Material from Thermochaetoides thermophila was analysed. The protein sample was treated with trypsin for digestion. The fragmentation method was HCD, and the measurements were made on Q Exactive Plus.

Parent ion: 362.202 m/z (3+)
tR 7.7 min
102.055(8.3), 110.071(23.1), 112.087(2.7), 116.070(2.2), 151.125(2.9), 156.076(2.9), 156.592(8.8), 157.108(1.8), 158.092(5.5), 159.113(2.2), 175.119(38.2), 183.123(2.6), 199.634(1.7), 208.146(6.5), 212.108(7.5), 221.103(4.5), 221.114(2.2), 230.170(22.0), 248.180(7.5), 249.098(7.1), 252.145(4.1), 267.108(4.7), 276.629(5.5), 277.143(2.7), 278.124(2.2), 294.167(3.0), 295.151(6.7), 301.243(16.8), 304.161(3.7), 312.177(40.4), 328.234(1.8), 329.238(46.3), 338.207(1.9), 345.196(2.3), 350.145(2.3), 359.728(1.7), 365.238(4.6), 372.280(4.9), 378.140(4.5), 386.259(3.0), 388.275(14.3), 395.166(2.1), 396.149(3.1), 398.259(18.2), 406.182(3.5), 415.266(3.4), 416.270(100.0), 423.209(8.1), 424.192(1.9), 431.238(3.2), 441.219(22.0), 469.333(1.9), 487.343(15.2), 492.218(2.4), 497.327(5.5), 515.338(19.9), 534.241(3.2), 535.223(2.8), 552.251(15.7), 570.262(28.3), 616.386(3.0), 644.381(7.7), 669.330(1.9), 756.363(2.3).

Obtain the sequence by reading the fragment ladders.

Neutral precursor mass: 1083.584 Da, from m/z 362.202 at charge 3+.

Beginning at water plus a proton (19.018), read the y ions from the C-terminus:
y1 175.119: +156.101 = R
y2 312.177: +137.058 = H
y3 441.219: +129.042 = E
y4 570.262: +129.043 = E
y5 669.330: +99.068 = V
y6 756.363: +87.033 = S
Taking the last y ion from MH+ leaves 328.23 = V with the terminal +229.16

With a proton (1.007) as the starting point, the b ladder from the N-terminus reads:
b1 329.238: +328.231 = V with the terminal +229.16
b2 416.270: +87.032 = S
b3 515.338: +99.068 = V
b4 644.381: +129.043 = E
The gap from the last b ion to the whole peptide (MH+, less water) is 422.20, which corresponds to residues left unassigned

The spectrum is assigned to [TMT6plex]-VSVEEHR, calculated mass 1083.588 Da.

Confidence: 99%
Assigned peaks: imm. E 102.055, imm. H 110.071, imm. R-17 112.087, y2(2+) 156.592, y1-18 157.108, y1-17 158.092, y1 175.119, y3-18(2+) 212.108, y3(2+) 221.114, cleaved tag 230.170, int(EH-18) 249.098, int(EH) 267.108, y4-18(2+) 276.629, y2-18 294.167, y2-17 295.151, a1 301.243, y2 312.177, b1 329.238, int(EEH-18) 378.140, a2 388.275, int(EEH) 396.149, b2-18 398.259, b2 416.270, y3-18 423.209, y3-17 424.192, y3 441.219, a3 487.343, b3-18 497.327, b3 515.338, y4-18 552.251, y4 570.262, a4 616.386, b4 644.381, y5 669.330, y6 756.363